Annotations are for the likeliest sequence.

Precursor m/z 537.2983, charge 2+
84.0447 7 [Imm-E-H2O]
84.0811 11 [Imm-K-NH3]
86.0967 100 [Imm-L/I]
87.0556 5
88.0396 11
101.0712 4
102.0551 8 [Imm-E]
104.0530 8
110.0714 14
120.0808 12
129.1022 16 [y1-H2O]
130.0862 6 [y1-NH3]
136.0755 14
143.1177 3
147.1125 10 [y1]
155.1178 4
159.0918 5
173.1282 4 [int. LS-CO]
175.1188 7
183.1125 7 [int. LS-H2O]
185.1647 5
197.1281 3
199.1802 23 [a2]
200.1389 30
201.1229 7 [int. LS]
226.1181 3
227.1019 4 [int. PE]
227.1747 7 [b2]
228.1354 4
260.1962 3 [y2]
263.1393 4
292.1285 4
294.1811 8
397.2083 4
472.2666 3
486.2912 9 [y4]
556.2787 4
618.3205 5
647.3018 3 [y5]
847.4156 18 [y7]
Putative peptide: ILSLC[Carboxymethyl]PEIK
Certainty: near certain
Calculated monoisotopic mass: 1072.5838 Da
Error: -1.7 ppm
Intensity explained: 59%
Taxon: Callithrix jacchus
Observed mass: 1072.582 Da
Order not shown by the fragments: S3-L4, P6-E7

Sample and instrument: The study covers Callithrix jacchus and Mus musculus. Experimental condition: health: normal; time: adult; extract: postsynaptic density fraction. Enzyme used for proteolysis: trypsin. Instrument and fragmentation method: Q Exactive HF-X, HCD.